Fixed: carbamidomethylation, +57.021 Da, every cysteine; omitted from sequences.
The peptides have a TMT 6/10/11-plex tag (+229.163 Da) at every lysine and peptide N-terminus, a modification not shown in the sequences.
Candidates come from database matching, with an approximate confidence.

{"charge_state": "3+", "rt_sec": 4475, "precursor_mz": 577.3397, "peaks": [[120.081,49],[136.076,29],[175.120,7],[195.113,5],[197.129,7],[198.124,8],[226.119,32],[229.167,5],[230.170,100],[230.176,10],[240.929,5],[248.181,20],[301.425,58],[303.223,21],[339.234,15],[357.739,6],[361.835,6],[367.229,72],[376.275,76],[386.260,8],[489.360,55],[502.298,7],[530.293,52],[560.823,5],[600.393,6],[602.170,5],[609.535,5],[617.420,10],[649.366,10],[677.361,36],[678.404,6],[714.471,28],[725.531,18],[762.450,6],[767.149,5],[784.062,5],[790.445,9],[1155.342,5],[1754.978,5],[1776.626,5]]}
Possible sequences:
* HYFLEPPQLK (very high)
PTMs: only the fixed ones; Molecular formula: C78[13C]8H130N16[15N]2O19; Error: +0.2 ppm; Bond coverage: 8 of 9; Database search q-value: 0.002; Protein's organism: Mus musculus; Measured neutral mass: 1728.997 Da; Residues whose order the peaks leave open: E5-P6
Annotation: imm F at 120.081, imm Y at 136.076, internal-PP at 195.113, internal-PQ-CO at 198.124, internal-PQ at 226.119, intact tag at 230.170, a1+ at 339.234, y4++ at 357.739, b1+ at 367.229, y1+ at 376.275, y2+ at 489.360, a2+ at 502.298, b2+ at 530.293, y3-NH3+ at 600.393, y3+ at 617.420, a3+ at 649.366, b3+ at 677.361, y4+ at 714.471, a4+ at 762.450, b4+ at 790.445

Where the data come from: Sample: Mus musculus. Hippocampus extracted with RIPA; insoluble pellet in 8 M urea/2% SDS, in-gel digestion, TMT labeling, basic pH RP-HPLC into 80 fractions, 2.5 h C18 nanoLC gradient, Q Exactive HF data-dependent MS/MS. For digestion, trypsin was used. Mass spectrometer Q Exactive HF, fragmentation HCD.